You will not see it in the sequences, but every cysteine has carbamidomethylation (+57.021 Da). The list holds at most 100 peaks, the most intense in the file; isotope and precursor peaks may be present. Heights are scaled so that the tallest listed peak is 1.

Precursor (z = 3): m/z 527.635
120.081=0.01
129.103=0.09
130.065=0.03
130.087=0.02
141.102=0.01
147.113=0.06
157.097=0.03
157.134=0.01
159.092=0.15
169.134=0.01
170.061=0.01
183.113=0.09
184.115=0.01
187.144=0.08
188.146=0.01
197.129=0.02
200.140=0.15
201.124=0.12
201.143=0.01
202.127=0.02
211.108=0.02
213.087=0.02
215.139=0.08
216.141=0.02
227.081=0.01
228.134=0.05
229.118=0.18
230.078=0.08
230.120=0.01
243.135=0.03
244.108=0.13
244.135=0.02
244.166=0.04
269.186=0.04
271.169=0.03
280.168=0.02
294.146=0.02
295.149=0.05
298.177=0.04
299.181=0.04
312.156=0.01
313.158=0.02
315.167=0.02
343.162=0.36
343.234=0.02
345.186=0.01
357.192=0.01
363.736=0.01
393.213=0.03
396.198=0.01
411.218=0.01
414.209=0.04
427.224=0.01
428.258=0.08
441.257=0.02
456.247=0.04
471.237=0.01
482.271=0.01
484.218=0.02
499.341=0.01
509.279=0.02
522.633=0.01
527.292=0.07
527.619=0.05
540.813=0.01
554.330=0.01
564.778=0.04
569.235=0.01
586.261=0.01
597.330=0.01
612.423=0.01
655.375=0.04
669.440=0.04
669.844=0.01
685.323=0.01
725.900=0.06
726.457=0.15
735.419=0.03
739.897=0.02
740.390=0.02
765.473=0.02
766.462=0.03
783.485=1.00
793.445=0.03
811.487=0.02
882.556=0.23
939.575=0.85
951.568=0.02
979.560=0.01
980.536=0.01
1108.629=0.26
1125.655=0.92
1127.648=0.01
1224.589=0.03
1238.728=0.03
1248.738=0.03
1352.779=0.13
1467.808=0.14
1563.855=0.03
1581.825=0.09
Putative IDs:
  LDNIWGVGGGIRPVK [99%]
Modified residues: none
Elemental formula: C72H117N21O19
Explained intensity: 77%
Order not fixed by the main ion series: P13-V14
Peak annotations: [(147.113, "y(1)"), (343.234, "y(3)"), (499.341, "y(4)"), (612.423, "y(5)"), (669.440, "y(6)"), (726.457, "y(7)"), (363.736, "y(7)(2+)"), (783.485, "y(8)"), (882.556, "y(9)"), (939.575, "y(10)"), (1125.655, "y(11)"), (1238.728, "y(12)"), (1352.779, "y(13)"), (1467.808, "y(14)"), (229.118, "b(2)"), (343.162, "b(3)"), (456.247, "b(4)"), (129.103, "y(1)-H2O"), (130.087, "y(1)-NH3"), (766.462, "y(8)-NH3"), (1108.629, "y(11)-NH3"), (725.900, "y(14)-NH3(2+)"), (211.108, "b(2)-H2O"), (201.124, "a(2)"), (315.167, "a(3)"), (157.097, "internal GV"), (169.134, "internal PV-CO"), (197.129, "internal PV"), (200.140, "internal NI-CO"), (228.134, "internal NI"), (230.078, "internal DN"), (244.108, "internal WG"), (357.192, "internal IWG"), (471.237, "internal NIWG"), (159.092, "immonium W"), (201.143, "internal NI-CO iso1"), (202.127, "a(2) iso1"), (230.120, "b(2) iso1")]

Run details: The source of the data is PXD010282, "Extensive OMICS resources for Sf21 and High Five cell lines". The study's record names Spodoptera frugiperda and Trichoplusia ni. Conditions of this sample: strain: High Five; material: cells; extract: tryptic peptides, high pH reversed-phase prefractionated; method: MaxQuant Andromeda peak list, HCD FTMS. The proteins underwent trypsin digestion. Peaks come from MaxQuant's processed lists, in which most multiply charged fragments are given as 1+.